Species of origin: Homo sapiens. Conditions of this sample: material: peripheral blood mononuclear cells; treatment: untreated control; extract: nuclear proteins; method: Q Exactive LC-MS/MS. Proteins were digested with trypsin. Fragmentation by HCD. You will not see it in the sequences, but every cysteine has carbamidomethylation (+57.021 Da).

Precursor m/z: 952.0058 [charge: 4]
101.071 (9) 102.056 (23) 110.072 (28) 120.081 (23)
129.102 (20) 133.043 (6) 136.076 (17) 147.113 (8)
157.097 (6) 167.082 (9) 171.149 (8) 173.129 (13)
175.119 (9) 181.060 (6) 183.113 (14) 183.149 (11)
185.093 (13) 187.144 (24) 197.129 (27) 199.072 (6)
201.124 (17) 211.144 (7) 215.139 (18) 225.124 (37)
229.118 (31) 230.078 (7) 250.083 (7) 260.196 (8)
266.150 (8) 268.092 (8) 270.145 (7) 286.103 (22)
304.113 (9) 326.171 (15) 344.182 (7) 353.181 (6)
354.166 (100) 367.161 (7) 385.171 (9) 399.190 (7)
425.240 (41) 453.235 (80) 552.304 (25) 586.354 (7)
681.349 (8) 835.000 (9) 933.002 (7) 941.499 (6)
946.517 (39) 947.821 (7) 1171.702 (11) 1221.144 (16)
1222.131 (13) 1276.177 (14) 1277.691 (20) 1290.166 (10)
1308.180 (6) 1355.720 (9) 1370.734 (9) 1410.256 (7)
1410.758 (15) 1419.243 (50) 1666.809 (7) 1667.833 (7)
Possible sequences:
  (-17.03)-QLEVVESSIPSVGLVEENEDRLIDRITLYQHLK [strong, 90%]
Error: -0.1 ppm; Bond coverage: 12 of 32; Taxon: Homo sapiens; Neutral mass: 3803.994 Da
Ions assigned:
ion	m/z
y1	147.113
y2	260.196
y9	1171.702
y9 2+	586.354
y13 2+	835.000
y21 2+	1277.691
y23 2+	1370.734
y24 2+	1419.243
y24 3+	946.517
b2	225.124
b3	354.166
b4	453.235
b5	552.304
b6	681.349
y1-H2O	129.102
y24-H2O 2+	1410.256
y24-NH3 2+	1410.758
a2	197.129
a3	326.171
a4	425.240
internal-VG	157.097
internal-PS-H2O	167.082
internal-SI-CO	173.129
internal-SI-H2O	183.113
internal-IP-CO	183.149
internal-PS	185.093
internal-IT-CO	187.144
internal-SI	201.124
internal-IP	211.144
internal-IT	215.139
internal-EV	229.118
internal-ESS-H2O	286.103
internal-ESS	304.113
immonium Q	101.071
immonium E	102.056
immonium H	110.072
immonium Y	136.076